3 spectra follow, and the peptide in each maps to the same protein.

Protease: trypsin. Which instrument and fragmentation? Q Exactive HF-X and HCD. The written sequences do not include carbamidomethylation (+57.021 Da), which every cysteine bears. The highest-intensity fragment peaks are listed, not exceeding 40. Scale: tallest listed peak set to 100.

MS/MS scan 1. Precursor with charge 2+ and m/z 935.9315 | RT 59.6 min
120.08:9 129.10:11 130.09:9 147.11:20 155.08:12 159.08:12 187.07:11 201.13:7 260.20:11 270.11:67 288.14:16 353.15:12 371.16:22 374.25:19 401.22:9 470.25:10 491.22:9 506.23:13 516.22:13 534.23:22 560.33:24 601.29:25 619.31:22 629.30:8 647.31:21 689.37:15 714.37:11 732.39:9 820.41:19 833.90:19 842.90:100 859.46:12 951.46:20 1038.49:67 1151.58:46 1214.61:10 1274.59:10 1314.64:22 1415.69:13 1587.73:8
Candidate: GEPGDTYLSMMEWNIK
Chance of being right: 0.99
Annotated peaks: 842.90 (y14^2), 270.11 (internal PGD), 1038.49 (y8), 1151.58 (y9), 560.33 (y4), 1314.64 (y10), 534.23 (internal PGDTY), 371.16 (internal PGDT), 647.31 (internal PGDTYL), 951.46 (y7), 147.11 (y1), 833.90 (y14-18^2), 374.25 (y3), 820.41 (y6), 689.37 (y5), 1415.69 (y11), 159.08 (a2), 155.08 (internal PG), 129.10 (y1-18), 260.20 (y2), 187.07 (b2), 130.09 (y1-17), 1587.73 (y13), 201.13 (internal LS)

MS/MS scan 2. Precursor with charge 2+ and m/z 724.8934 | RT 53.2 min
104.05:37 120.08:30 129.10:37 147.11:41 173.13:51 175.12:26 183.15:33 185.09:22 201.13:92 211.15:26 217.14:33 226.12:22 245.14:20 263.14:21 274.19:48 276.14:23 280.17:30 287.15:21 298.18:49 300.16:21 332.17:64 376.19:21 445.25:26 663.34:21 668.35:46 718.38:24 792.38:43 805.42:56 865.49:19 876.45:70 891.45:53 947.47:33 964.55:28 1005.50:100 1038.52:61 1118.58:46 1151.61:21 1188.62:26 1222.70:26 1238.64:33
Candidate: LPSLFVETSVNDK
Chance of being right: 0.99
Annotated peaks: 1038.52 (y9), 891.45 (y8), 298.18 (b3), 668.35 (y12^2), 792.38 (y7), 147.11 (y1), 129.10 (y1-18), 1238.64 (y11), 183.15 (a2), 280.17 (b3-18), 120.08 (imm F), 211.15 (b2), 376.19 (y3), 663.34 (y6), 1151.61 (y10)

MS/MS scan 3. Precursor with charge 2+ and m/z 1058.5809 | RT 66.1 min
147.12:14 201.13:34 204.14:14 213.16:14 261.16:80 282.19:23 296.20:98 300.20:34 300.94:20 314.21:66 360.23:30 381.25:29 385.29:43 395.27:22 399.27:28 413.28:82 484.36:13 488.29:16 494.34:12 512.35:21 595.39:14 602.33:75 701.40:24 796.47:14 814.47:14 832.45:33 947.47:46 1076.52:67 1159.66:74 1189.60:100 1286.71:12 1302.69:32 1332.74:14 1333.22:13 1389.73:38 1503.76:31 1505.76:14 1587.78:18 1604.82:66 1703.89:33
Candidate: LSIVVTNSILEDMVNQVGGK
Chance of being right: 0.99
Annotated peaks: 1189.60 (y11), 296.20 (b3-18), 413.28 (b4), 261.16 (y3), 602.33 (y6), 1076.52 (y10), 314.21 (b3), 1604.82 (y15), 947.47 (y9), 385.29 (a4), 1389.73 (y13), 300.20 (internal SIV), 201.13 (b2), 832.45 (y8), 1703.89 (y16), 1302.69 (y12), 1503.76 (y14), 360.23 (y4), 399.27 (internal SIVV), 701.40 (y7), 282.19 (internal SIV-18), 395.27 (b4-18), 512.35 (b5), 1587.78 (y15-17), 488.29 (y5), 595.39 (b6-18), 147.12 (y1), 814.47 (b8), 204.14 (y2), 796.47 (b8-18), 213.16 (internal IV), 484.36 (a5), 494.34 (b5-18)

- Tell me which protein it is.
  Metal ABC transporter substrate-binding protein (BTBSAS_40079, A0A1D2LM45, Brochothrix thermosphacta).

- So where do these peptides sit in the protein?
  LSIVVTNSILEDMVNQVGGK (40-59), LPSLFVETSVNDK (256-268), GEPGDTYLSMMEWNIK (295-310).

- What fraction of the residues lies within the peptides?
  The peptides include 49 of the 318 residues of the protein (15%).